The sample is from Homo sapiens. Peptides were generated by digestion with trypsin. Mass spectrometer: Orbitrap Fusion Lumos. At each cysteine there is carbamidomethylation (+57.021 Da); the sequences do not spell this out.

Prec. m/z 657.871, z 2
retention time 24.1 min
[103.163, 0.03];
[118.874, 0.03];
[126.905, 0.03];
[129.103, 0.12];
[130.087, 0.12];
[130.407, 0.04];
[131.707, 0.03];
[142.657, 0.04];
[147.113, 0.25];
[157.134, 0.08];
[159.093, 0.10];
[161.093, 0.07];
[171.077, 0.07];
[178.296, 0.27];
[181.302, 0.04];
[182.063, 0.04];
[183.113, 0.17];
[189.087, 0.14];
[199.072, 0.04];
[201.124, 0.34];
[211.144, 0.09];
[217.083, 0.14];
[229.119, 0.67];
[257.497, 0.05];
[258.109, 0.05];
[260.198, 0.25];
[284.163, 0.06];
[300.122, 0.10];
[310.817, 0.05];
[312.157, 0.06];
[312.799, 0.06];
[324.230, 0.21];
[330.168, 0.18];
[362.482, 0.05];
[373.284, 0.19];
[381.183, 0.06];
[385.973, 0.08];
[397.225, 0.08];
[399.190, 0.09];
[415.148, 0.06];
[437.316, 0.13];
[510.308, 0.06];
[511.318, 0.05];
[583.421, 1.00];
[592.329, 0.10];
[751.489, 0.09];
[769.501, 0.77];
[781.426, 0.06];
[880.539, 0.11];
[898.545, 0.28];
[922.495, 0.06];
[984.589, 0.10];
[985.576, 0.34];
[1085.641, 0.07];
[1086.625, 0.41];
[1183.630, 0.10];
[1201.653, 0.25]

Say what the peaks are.
| m/z | ion |
|---|---|
| 147.113 | y1+ +K |
| 260.198 | y2+ +L |
| 373.284 | y3+ +L |
| 583.421 | y5+ +PL |
| 769.501 | y6+ +W |
| 898.545 | y7+ +Q[Deamidated] |
| 985.576 | y8+ +S |
| 1086.625 | y9+ +T |
| 1201.653 | y10+ +D |
| 229.119 | b2+ +LD |
| 330.168 | b3+ +T |
| 129.103 | y1-H2O+ |
| 130.087 | y1-NH3+ |
| 592.329 | y10-H2O++ |
| 312.157 | b3-H2O+ |
| 399.190 | b4-H2O+ |
| 201.124 | a2+ |
| 161.093 | internal TS-CO |
| 171.077 | internal TS-H2O |
| 189.087 | internal TS |
| 199.072 | internal DT-H2O |
| 211.144 | internal PL |
| 217.083 | internal DT |
| 324.230 | internal PLL |
| 397.225 | internal WPL |
| 437.316 | internal PLLL |
| 510.308 | internal WPLL |
| 159.093 | immonium W |

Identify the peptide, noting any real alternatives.
  LDTSQ[Deamidated]WPLLLK, confident, 99%

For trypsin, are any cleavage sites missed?
None present.

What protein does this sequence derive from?
H/ACA ribonucleoprotein complex subunit DKC1 (DKC1, O60832), residues 47 to 57.

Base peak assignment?
You are looking at y5+ at m/z 583.421, which corresponds to the last 5 residues (PLLLK), charge 1+.